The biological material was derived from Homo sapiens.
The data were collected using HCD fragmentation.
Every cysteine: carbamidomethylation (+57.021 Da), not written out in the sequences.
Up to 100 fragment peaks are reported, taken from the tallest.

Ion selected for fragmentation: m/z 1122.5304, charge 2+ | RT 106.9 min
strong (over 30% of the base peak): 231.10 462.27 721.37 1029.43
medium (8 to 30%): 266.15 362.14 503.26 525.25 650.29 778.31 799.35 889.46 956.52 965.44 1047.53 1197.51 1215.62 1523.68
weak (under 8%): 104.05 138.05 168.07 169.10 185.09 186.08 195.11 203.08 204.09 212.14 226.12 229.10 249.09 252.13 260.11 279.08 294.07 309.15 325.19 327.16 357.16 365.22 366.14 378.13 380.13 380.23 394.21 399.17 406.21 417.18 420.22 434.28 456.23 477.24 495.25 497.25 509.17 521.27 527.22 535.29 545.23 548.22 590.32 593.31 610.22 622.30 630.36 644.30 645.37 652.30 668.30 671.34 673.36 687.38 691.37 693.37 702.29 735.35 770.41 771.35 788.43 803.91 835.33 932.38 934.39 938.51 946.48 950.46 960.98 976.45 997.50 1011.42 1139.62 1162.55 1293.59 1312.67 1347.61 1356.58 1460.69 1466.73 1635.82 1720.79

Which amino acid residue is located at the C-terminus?
D (aspartate).

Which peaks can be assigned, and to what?
m/z 104.05: M immonium
m/z 169.10: internal PA
m/z 195.11: internal PP
m/z 203.08: internal AM
m/z 226.12: internal PAG
m/z 229.10: internal MP
m/z 231.10: y2
m/z 249.09: internal TM[Oxidation]
m/z 252.13: internal PPG
m/z 260.11: b3
m/z 266.15: internal PPA
m/z 279.08: internal M[Oxidation]M
m/z 325.19: internal VPAG
m/z 327.16: internal PAGT
m/z 357.16: b4
m/z 362.14: y3
m/z 365.22: internal PAPV
m/z 380.13: internal TM[Oxidation]M
m/z 417.18: internal PATM[Oxidation]
m/z 420.22: internal PAPPG
m/z 462.27: internal PPAPV
m/z 495.25: internal PAGTPA
m/z 497.25: a6
m/z 509.17: y4
m/z 521.27: internal PPGPAT
m/z 525.25: b6
m/z 548.22: internal PATM[Oxidation]M
m/z 610.22: y5
m/z 622.30: b7
m/z 693.37: a8
m/z 721.37: b8
m/z 778.31: y7
m/z 835.33: y8
m/z 889.46: b10
m/z 932.38: y9
m/z 946.48: b11
m/z 965.44: y10-CH4SO
m/z 1011.42: y10-H2O
m/z 1029.43: y10
m/z 1047.53: b12
m/z 1197.51: y12
m/z 1215.62: b14
m/z 1312.67: b15
m/z 1466.73: b17
m/z 1523.68: y16

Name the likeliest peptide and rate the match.
GAMPPAPVPAGTPAPPGPATM[Oxidation]MPD [90%] / GAMPPAPVPAGTPAPPGPATMM[Oxidation]PD [5%]
The doubt is over which residue is modified.

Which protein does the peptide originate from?
Non-POU domain-containing octamer-binding protein (NONO, Q15233), residues 399 to 422.

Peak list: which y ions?
y2, y3, y4, y5, y7, y8, y9, y10, y12 and y16.

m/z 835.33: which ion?
The m/z 835.33 peak is y8, meaning the last 8 residues (GPATMMPD), charge 1+.

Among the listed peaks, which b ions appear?
b3, b4, b6, b7, b8, b10, b11, b12, b14, b15 and b17.